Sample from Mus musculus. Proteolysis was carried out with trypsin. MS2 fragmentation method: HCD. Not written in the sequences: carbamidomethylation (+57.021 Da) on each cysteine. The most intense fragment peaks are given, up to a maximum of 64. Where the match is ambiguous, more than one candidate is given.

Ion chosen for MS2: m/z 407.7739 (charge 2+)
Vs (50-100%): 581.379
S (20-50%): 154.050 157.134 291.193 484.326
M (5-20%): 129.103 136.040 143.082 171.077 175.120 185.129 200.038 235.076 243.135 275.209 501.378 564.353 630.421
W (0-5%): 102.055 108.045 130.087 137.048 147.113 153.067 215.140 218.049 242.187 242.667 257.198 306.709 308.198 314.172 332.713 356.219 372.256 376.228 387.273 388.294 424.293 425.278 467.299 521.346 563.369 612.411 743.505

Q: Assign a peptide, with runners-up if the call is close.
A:
#1 ALELIKK (99%)

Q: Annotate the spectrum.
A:
  102.06 imm. E
  129.10 y1-H2O+
  130.09 y1-NH3+
  147.11 y1+
  157.13 a2+
  185.13 b2+
  257.20 y2-H2O+
  275.21 y2+
  306.71 y5-H2O++
  314.17 b3+
  356.22 internal LEL
  372.26 y6++
  388.29 y3+
  501.38 y4+
  612.41 y5-H2O+
  630.42 y5+
  743.51 y6+